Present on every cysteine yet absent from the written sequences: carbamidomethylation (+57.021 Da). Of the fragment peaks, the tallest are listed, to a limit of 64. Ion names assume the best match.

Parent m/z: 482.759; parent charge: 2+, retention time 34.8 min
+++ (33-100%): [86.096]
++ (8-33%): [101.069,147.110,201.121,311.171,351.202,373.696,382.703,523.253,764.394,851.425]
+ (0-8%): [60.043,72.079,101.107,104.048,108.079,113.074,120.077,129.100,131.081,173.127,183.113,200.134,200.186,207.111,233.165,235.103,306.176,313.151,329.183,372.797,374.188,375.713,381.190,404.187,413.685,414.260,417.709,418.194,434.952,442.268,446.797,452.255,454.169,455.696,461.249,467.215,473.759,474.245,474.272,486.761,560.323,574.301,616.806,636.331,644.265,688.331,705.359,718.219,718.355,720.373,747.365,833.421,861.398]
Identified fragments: {"60.043": "immonium S", "86.096": "immonium L/I", "101.107": "immonium K", "173.127": "a2", "183.113": "b2-H2O", "201.121": "b2", "311.171": "b3-H2O", "329.183": "b3", "351.202": "y3", "373.696": "y7-H2O++", "374.188": "y7-NH3++", "382.703": "y7++", "417.709": "y8-NH3++", "442.268": "b4", "473.759": "precursor-H2O++", "474.245": "precursor-NH3++", "523.253": "y5", "636.331": "y6", "747.365": "y7-NH3", "764.394": "y7", "833.421": "y8-H2O", "851.425": "y8"}
Best candidate: ISQLGDGFK - secure
PTMs: none | Share of listed intensity explained: 61% | Bonds covered: 5 of 8 | Neutral mass: 963.503 Da | Residues the ladder does not order: G5-D6, G7-K9

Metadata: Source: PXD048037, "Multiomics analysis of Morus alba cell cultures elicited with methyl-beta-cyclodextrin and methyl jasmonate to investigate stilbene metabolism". Origin (species): Morus alba. The proteins were cleaved with trypsin. Acquisition details: instrument 6550 iFunnel Q-TOF LC/MS, fragmentation CID.